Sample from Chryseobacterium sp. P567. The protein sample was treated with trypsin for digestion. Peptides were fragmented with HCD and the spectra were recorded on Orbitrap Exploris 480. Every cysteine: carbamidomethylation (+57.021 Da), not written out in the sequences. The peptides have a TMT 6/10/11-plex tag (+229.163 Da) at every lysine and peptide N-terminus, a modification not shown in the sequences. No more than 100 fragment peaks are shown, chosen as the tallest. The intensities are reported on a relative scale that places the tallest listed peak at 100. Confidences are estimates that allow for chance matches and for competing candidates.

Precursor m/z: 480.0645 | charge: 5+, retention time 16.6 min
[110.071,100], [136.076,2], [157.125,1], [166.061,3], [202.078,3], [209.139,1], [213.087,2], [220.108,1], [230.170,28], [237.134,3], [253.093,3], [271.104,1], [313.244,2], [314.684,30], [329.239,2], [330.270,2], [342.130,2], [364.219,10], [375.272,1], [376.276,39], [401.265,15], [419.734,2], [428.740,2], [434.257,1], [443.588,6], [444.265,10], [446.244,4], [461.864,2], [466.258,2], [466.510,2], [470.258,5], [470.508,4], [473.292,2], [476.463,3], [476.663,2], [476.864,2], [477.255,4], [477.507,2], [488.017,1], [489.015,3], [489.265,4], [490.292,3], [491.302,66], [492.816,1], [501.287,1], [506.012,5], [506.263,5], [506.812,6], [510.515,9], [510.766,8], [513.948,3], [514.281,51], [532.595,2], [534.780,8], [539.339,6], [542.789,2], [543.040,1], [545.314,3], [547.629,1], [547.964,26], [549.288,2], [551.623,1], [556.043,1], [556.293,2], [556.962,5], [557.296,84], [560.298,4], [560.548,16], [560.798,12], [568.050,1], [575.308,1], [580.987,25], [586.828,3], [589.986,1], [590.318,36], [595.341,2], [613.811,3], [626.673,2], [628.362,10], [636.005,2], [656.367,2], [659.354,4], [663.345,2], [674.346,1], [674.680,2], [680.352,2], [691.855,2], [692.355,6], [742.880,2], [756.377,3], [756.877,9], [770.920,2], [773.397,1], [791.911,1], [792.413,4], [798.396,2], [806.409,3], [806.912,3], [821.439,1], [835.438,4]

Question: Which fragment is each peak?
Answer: 110.07 = imm(H); 209.14 = int(VH-CO); 213.09 = int(PD); 230.17 = intact tag; 237.13 = int(VH); 253.09 = int(HD); 314.68 = y3++; 329.24 = b1+; 342.13 = int(PDE); 364.22 = y4++; 376.28 = y1+; 401.27 = b3++; 419.73 = y5-H2O++; 428.74 = y5++; 443.59 = b7+++; 444.27 = b2+; 473.29 = y2-H2O+; 476.46 = p-H2O^5; 476.66 = p-NH3^5; 476.86 = p-NH3^5 isotope; 491.30 = y2+; 506.81 = b5++; 514.28 = b9+++; 532.60 = y11+++; 534.78 = y7++; 557.30 = b10+++; 586.83 = b6++; 590.32 = b11+++; 628.36 = y3+; 636.01 = b12+++; 656.37 = b7-NH3++; 674.35 = b13+++; 674.68 = b13+++ isotope; 770.92 = b9++; 798.40 = y11++; 835.44 = b10++

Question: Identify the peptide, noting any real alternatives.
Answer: VDKPNCRPDEVHDK, confident, 99%